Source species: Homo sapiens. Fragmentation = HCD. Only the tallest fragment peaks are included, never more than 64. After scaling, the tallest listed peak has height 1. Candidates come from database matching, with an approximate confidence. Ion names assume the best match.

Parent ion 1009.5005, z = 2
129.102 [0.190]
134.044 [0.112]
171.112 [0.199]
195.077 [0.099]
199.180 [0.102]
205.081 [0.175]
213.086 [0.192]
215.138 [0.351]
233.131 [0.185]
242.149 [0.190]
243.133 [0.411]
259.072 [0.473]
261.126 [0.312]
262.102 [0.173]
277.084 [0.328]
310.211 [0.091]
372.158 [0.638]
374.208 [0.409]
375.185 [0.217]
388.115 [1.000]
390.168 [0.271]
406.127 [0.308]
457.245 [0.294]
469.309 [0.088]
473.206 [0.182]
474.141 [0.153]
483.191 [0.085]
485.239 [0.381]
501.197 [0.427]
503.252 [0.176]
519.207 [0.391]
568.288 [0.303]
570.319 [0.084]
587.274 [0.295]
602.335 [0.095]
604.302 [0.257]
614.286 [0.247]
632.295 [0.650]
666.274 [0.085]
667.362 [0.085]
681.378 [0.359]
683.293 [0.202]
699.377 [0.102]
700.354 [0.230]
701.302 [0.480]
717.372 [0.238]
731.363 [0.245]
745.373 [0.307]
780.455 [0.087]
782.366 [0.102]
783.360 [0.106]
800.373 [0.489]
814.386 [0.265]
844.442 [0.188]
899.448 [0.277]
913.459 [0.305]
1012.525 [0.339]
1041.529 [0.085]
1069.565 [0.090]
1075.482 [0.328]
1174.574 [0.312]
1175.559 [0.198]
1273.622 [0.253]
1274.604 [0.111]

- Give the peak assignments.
  388.115 → internal EEM[+15.9949]-H2O
632.295 → b5
372.158 → internal EM[+15.9949]L-H2O
501.197 → b4-H2O
243.133 → b2
374.208 → internal M[+15.9949]LI
519.207 → b4
681.378 → b6-CH4SO
215.138 → a2
1075.482 → y10
406.127 → internal EEM[+15.9949]
745.373 → b6
390.168 → internal EM[+15.9949]L
814.386 → y8-NH3
604.302 → a5
1273.622 → y12
614.286 → b5-H2O
717.372 → y7
700.354 → y7-NH3
375.185 → y4
242.149 → internal IGA
844.442 → b7
503.252 → internal EM[+15.9949]LI
205.081 → y2
262.102 → y3
474.141 → internal DEND
134.044 → y1

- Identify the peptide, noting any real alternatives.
  LEEM[+15.9949]LIVVDENDKVIGAD - very high, 98%

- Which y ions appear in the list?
  y1, y2, y3, y4, y7, y10 and y12.